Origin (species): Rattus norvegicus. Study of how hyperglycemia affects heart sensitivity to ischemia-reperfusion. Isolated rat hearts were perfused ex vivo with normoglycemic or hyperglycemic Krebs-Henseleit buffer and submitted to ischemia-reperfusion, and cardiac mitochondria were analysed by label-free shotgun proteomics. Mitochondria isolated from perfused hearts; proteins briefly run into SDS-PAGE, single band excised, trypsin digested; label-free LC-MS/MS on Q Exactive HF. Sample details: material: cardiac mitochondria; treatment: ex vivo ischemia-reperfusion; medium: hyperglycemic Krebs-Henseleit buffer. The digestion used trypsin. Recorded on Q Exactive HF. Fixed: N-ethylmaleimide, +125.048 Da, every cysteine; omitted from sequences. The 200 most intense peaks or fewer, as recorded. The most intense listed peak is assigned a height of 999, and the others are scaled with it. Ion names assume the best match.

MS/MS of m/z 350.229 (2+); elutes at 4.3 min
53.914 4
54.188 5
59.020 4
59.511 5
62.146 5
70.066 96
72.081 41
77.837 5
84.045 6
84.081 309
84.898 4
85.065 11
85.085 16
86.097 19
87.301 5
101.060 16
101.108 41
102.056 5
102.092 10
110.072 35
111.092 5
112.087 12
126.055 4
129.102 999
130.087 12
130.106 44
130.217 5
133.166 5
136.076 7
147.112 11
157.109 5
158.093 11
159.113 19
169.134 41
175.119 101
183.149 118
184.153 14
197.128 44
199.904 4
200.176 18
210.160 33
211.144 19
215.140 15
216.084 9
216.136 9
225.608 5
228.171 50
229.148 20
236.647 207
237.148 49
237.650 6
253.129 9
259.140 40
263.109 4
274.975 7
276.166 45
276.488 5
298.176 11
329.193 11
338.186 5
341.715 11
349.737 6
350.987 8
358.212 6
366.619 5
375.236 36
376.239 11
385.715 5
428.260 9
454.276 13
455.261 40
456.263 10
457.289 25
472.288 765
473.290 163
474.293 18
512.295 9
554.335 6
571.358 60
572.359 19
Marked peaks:
ion	m/z
imm. P	70.07
imm. K-NH3	84.08
imm. K-NH3 isotope	85.09
a1+	101.11
y1-H2O+	129.10
y1-NH3+	130.09
y1-H2O+ isotope	130.11
y1+	147.11
y3-NH3+	298.18
prec-NH3++	341.72
y6-NH3+	554.34
y6+	571.36
y6+ isotope	572.36
Hits:
1) KGKAAPK: 0.90
PTMs: none | Explained intensity: 42% | Cleavages seen: 2 of 6 | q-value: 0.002 | Order not shown by the fragments: G2-P6